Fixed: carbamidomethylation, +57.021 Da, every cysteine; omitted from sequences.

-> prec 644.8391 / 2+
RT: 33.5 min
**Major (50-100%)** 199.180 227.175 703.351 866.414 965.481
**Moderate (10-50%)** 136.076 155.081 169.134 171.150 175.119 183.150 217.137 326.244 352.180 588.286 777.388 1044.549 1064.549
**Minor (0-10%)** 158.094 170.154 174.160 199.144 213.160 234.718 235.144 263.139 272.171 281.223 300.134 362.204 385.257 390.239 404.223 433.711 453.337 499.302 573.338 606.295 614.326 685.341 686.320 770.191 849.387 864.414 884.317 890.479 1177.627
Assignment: IMGPIYNDIPR, almost certain, 99%
Modifications: none
Chemical formula: C58H93N15O16S
Calculated monoisotopic mass: 1287.6645 Da
Mass error: -0.7 ppm
Backbone bonds with an ion: 7 of 10
Peak identities: y1 +R at 175.119, y2 +P at 272.171, y3 +I at 385.257, y5 +ND at 614.326, y6 +Y at 777.388, y7 +I at 890.479, y9 +GP at 1044.549, y1-NH3 at 158.094, a2 at 217.137, imm(Y) at 136.076

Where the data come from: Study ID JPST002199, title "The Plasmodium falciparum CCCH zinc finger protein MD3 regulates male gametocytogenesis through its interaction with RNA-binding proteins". Sample details: organism: Plasmodium falciparum. Proteolytic enzyme: trypsin. Frag. method: HCD.